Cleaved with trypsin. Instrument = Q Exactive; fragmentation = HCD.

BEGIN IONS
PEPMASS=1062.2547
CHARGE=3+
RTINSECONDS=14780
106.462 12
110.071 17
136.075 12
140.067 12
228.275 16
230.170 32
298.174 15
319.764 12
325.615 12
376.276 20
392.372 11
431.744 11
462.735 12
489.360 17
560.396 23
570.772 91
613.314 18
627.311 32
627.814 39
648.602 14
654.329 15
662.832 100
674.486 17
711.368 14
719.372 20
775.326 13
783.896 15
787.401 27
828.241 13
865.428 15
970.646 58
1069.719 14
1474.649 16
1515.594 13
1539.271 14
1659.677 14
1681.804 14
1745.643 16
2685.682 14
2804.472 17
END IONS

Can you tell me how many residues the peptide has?
Its length is 25 residues.

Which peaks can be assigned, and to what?
y1 376.276
y2 489.360
y3 560.396
y7 970.646
y8 1069.719
b5 787.401
b6^2+ 462.735
b8^2+ 570.772
b9^2+ 627.311
b10^2+ 662.832
b11^2+ 719.372
b12^2+ 783.896
b13^2+ 865.428
internal VPT 298.174
imm(H) 110.071
imm(Y) 136.075
whole tag 230.170
b9^2+ M+1 627.814

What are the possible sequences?
(tmt)-VDIDDHTDLALEYEVSAVPTVLAIK(tmt)
Estimated probability: 99%